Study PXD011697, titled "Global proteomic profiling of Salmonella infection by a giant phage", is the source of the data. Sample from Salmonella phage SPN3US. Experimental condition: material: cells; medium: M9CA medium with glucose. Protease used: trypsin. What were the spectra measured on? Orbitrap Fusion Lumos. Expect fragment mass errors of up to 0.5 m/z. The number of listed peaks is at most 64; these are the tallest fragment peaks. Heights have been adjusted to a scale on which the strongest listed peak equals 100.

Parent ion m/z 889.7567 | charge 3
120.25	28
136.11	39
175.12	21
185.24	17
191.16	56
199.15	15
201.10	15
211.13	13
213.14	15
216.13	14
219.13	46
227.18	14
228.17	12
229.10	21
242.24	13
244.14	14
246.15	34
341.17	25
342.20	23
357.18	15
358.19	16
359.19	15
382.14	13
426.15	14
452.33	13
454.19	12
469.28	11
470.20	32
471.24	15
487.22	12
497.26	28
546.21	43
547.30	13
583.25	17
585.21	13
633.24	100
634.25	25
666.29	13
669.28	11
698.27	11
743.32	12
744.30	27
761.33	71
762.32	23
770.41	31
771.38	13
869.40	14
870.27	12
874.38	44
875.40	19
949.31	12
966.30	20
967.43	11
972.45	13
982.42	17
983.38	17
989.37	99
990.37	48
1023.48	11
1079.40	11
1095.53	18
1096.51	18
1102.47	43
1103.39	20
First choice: AFYDPENELTGSQLIDLQSGNEAR
Match confidence: very high, 99%
Not ruled out: none close
Molecular formula: C114H175N31O43
Calculated monoisotopic mass: 2666.2460 Da
Intensity explained: 62%
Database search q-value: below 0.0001
Ions assigned:
633.24 → y6
989.37 → y9
761.33 → y7
191.16 → a2
990.37 → y9 13C
219.13 → b2
874.38 → y8
1102.47 → y10
546.21 → y5
136.11 → imm(Y)
246.15 → y2
497.26 → b4
744.30 → y14^2 or y7-NH3
634.25 → y6 13C
762.32 → y7 13C
175.12 → y1
229.10 → y2-NH3
1103.39 → y10 13C
966.30 → b8
875.40 → y8 13C
357.18 → y3-H2O
201.10 → b2-H2O
547.30 → y5 13C
382.14 → b3
949.31 → b8-NH3
743.32 → y7-H2O
1079.40 → b9
967.43 → b8 13C